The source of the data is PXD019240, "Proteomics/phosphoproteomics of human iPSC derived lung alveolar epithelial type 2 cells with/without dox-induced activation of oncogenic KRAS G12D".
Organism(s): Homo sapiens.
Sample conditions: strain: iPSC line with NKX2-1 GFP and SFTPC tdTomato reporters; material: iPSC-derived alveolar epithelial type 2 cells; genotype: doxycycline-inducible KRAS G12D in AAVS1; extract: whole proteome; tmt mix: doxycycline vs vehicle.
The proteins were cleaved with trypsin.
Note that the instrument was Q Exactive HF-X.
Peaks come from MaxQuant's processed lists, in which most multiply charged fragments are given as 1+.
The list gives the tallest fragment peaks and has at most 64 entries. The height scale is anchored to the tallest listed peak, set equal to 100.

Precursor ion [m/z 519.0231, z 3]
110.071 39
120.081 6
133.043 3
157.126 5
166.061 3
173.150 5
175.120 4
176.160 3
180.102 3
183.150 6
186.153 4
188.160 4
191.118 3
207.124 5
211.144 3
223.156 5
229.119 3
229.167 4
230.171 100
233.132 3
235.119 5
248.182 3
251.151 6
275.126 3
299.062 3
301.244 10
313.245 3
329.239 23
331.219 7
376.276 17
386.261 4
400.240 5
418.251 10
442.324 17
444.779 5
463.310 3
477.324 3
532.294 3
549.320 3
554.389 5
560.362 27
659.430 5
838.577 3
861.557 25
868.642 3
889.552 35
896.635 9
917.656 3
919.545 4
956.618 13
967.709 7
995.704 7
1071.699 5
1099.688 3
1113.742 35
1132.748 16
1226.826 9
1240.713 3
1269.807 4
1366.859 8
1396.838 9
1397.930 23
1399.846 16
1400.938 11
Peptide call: (tmt)-VIPK(tmt)VPSK(tmt) [99%]
Modified residues: a TMT 6/10/11-plex tag on the N-terminus, a TMT 6/10/11-plex tag on K4 and a TMT 6/10/11-plex tag on K8; Molecular formula: C65[13C]12H134N13[15N]3O16; Monoisotopic mass: 1554.0477 Da; Error: -0.2 ppm; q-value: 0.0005; From protein: Cold shock domain-containing protein E1 (CSDE1, O75534); Protein's organism: Homo sapiens; Neutral mass: 1554.047 Da; Order not shown by the fragments: P3-K4
Interpreted peaks:
110.071 39 n/a
120.081 6 n/a
133.043 3 n/a
157.126 5 n/a
166.061 3 n/a
173.150 5 n/a
175.120 4 n/a
176.160 3 n/a
180.102 3 n/a
183.150 6 n/a
186.153 4 n/a
188.160 4 n/a
191.118 3 n/a
207.124 5 n/a
211.144 3 n/a
223.156 5 y2-H2O^2
229.119 3 n/a
229.167 4 n/a
230.171 100 tag ion
233.132 3 n/a
235.119 5 n/a
248.182 3 n/a
251.151 6 n/a
275.126 3 n/a
299.062 3 n/a
301.244 10 a1
313.245 3 n/a
329.239 23 b1
331.219 7 n/a
376.276 17 y1
386.261 4 n/a
400.240 5 n/a
418.251 10 n/a
442.324 17 b2
444.779 5 n/a
463.310 3 y2
477.324 3 n/a
532.294 3 n/a
549.320 3 n/a
554.389 5 internal PK(tmt)V
560.362 27 y3
659.430 5 y4
838.577 3 n/a
861.557 25 n/a
868.642 3 a4
889.552 35 n/a
896.635 9 b4
917.656 3 n/a
919.545 4 n/a
956.618 13 n/a
967.709 7 a5
995.704 7 b5
1071.699 5 n/a
1099.688 3 n/a
1113.742 35 y6
1132.748 16 n/a
1226.826 9 y7
1240.713 3 n/a
1269.807 4 n/a
1366.859 8 n/a
1396.838 9 n/a
1397.930 23 n/a
1399.846 16 n/a
1400.938 11 n/a